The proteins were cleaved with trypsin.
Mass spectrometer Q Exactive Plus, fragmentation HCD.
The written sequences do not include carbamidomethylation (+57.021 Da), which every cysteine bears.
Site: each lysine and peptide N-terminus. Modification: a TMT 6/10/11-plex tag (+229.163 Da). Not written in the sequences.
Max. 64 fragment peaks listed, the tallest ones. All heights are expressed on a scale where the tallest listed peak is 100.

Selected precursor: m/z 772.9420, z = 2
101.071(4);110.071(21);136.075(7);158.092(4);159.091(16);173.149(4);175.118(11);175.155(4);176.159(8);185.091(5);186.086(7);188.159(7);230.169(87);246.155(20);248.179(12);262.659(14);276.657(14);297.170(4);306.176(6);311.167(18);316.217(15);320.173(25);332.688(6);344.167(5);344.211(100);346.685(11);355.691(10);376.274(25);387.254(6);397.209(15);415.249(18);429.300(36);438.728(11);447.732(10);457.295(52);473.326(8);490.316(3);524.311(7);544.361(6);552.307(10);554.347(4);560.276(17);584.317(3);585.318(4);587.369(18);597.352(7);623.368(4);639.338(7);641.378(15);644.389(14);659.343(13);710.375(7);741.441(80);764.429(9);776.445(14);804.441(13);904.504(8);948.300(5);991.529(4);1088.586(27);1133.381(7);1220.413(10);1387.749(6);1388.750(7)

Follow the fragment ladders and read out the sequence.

In neutral form, the 2+ precursor at m/z 772.9420 has a mass of 1543.869 Da.

Series: y; read from: C-terminus; start: water plus a proton (19.018):
y1 376.274: +357.256 = K(+229.16)
y2 490.316: +114.042 = N
y3 587.369: +97.053 = P
y4 644.389: +57.020 = G
y5 741.441: +97.052 = P
y6 904.504: +163.063 = Y
y7 991.529: +87.025 = S
y8 1088.586: +97.057 = P
Interval from the last y ion to the full peptide (MH+): 456.29 = a gap that may be A + R, or L/I + N, or Q + V, after taking off the terminal +229.16 (this step gives no order)

b ladder, starting at 1.007 for a proton, read from the N-terminus:
b1 344.211: +343.204 = N with the terminal +229.16
b2 457.295: +113.084 = L/I
b3 554.347: +97.052 = P
b4 641.378: +87.031 = S
b5 804.441: +163.063 = Y

We match the spectrum to NLPSYPGPNK, calculated mass 1543.876 Da. Note that the steps do not separate L from I.

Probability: 99%
Marked peaks:
* 376.274 = y1+
* 490.316 = y2+
* 587.369 = y3+
* 644.389 = y4+
* 741.441 = y5+
* 904.504 = y6+
* 991.529 = y7+
* 1088.586 = y8+
* 344.211 = b1+
* 457.295 = b2+
* 554.347 = b3+
* 641.378 = b4+
* 804.441 = b5+
* 623.368 = b4-H2O+
* 316.217 = a1+
* 429.300 = a2+
* 776.445 = a5+
* 764.429 = parent-NH3++
* 185.091 = int(PS)
* 136.075 = Imm-Y
* 230.169 = cleaved tag